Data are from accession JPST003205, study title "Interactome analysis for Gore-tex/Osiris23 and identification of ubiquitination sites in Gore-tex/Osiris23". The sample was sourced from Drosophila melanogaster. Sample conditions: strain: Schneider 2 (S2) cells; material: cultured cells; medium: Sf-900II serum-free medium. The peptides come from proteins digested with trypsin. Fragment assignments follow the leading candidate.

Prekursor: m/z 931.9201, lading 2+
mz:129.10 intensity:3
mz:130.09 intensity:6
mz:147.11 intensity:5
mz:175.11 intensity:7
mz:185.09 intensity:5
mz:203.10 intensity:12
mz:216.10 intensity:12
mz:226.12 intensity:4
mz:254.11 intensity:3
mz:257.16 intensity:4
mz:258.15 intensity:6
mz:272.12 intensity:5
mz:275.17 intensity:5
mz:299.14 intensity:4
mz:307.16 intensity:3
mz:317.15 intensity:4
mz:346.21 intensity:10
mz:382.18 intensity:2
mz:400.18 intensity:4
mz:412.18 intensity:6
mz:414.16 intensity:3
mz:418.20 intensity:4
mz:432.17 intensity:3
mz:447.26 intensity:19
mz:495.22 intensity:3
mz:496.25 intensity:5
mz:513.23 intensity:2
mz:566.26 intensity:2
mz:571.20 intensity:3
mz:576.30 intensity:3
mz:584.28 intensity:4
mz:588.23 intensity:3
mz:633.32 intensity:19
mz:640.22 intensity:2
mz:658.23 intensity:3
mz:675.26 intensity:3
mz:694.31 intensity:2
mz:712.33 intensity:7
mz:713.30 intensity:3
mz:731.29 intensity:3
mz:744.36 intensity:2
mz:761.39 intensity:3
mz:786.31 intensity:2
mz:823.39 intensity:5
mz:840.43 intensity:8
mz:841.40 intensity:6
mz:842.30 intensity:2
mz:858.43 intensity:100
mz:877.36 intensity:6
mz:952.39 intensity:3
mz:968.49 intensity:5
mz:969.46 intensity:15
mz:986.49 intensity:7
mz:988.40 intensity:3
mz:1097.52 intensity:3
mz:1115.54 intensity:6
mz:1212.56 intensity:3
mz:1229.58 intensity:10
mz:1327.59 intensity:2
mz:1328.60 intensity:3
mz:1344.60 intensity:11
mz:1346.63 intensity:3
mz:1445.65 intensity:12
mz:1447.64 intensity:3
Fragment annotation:
147.11: y1
275.17: y2
346.21: y3
447.26: y4
576.30: y5
633.32: y6
761.39: y7
858.43: y8
986.49: y9
1115.54: y10
1229.58: y11
1344.60: y12
1445.65: y13
203.10: b2
418.20: b4
877.36: b8
129.10: y1-H2O
130.09: y1-NH3
257.16: y2-H2O
258.15: y2-NH3
744.36: y7-NH3
840.43: y8-H2O
841.40: y8-NH3
968.49: y9-H2O
969.46: y9-NH3
1097.52: y10-H2O
1212.56: y11-NH3
1327.59: y12-NH3
185.09: b2-H2O
272.12: b3-H2O
400.18: b4-H2O
731.29: b7-NH3
988.40: b9-NH3
175.11: a2
216.10: int. SQ
226.12: int. QP
299.14: int. TSQ-H2O
317.15: int. TSQ
412.18: int. PQGE
432.17: int. SQTD
1328.60: y12-NH3 isotope
First choice: TTSQTDNEQPQGETAQK (secure)
Chemical formula: C73H119N23O34
Calculated monoisotopic mass: 1861.8290 Da
Share of listed intensity explained: 83%
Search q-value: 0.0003
Protein match: LD30155p (lost, Q9VN21)
Location: 312-328
Organism: Drosophila melanogaster
Precursor neutral mass: 1861.826 Da
Order taken from the database: S3-Q4